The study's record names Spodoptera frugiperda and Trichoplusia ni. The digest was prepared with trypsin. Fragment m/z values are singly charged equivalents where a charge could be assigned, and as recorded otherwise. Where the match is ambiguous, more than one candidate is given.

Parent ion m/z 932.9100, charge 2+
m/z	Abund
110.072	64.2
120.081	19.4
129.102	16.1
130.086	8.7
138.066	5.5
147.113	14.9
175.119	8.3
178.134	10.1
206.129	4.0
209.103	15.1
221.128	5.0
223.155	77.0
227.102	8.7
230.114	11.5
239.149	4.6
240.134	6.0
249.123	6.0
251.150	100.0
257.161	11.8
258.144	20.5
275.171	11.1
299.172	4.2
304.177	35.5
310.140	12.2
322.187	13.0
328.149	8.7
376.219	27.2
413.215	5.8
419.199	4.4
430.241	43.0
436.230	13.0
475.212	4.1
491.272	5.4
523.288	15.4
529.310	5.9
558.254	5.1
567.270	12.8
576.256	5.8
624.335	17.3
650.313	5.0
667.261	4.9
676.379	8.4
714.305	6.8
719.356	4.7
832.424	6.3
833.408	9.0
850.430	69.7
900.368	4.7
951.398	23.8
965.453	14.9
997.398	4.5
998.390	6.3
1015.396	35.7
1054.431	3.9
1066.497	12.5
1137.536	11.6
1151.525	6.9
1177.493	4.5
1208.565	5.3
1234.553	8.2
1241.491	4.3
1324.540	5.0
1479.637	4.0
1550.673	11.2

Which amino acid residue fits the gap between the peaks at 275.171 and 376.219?
Gap: 101.048 | Match: threonine (T) | Residue mass: 101.048

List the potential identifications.
HLANMM[Oxidation]GEDPETFTQK (firm)

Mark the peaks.
mz,ion
147.113,y1
275.171,y2
376.219,y3
523.288,y4
624.335,y5
850.430,y7
965.453,y8
1151.525,y10
251.150,b2
322.187,b3
436.230,b4
567.270,b5
714.305,b6
900.368,b8
1015.396,b9
1241.491,b11
129.102,y1-H2O
130.086,y1-NH3
257.161,y2-H2O
258.144,y2-NH3
832.424,y7-H2O
833.408,y7-NH3
1234.553,y11-CH4SO
1479.637,y13-CH4SO
1550.673,y14-CH4SO
304.177,b3-H2O
419.199,b4-NH3
951.398,b9-CH4SO
1177.493,b11-CH4SO
1324.540,b12-H2O
223.155,a2
221.128,int. TF-CO
227.102,int. PE
230.114,int. TQ
249.123,int. TF
299.172,int. LAN
310.140,int. PET-H2O
328.149,int. PET
110.072,Imm-H
120.081,Imm-F

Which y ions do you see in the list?
y1, y2, y3, y4, y5, y7, y8 and y10.

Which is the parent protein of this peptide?
Small ribosomal subunit protein uS9m (LOC118265970, A0A9R0EI10, Spodoptera frugiperda), residues 98 to 113 (not unique: other genes encoding it, 2).

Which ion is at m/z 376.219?
The ion y3 gives the peak at m/z 376.219; it corresponds to the last 3 residues (TQK), charge 1+.